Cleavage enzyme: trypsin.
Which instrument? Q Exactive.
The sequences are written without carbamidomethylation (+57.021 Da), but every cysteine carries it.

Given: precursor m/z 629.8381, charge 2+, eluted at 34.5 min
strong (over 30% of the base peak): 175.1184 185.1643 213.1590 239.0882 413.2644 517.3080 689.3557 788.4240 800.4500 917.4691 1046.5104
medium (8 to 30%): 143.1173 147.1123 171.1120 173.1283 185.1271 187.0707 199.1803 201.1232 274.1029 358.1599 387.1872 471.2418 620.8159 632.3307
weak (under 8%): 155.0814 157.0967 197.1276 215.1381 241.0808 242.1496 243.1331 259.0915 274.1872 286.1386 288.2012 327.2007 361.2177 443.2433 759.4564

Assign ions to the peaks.
  175.1184 y1 +R
  274.1872 y2 +V
  361.2177 y3 +S
  517.3080 y5 +GV
  632.3307 y6 +N[Deamidated]
  689.3557 y7 +G
  788.4240 y8 +V
  917.4691 y9 +Q[Deamidated]
  1046.5104 y10 +E
  213.1590 b2 +VI
  471.2418 b4 +EQ[Deamidated]
  185.1643 a2
  157.0967 internal VG
  215.1381 internal IE-CO
  241.0808 internal EQ[Deamidated]-H2O
  243.1331 internal IE
  259.0915 internal EQ[Deamidated]
  286.1386 internal Q[Deamidated]VG
  358.1599 internal EQ[Deamidated]V

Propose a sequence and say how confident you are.
#1 VIEQ[Deamidated]VGN[Deamidated]GVSVR - confident

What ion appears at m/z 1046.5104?
m/z 1046.5104 corresponds to y10, i.e. the last 10 residues (EQVGNGVSVR), charge 1+.

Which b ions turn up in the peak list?
b2 and b4.

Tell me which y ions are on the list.
y1, y2, y3, y5, y6, y7, y8, y9 and y10.

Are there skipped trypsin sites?
None present.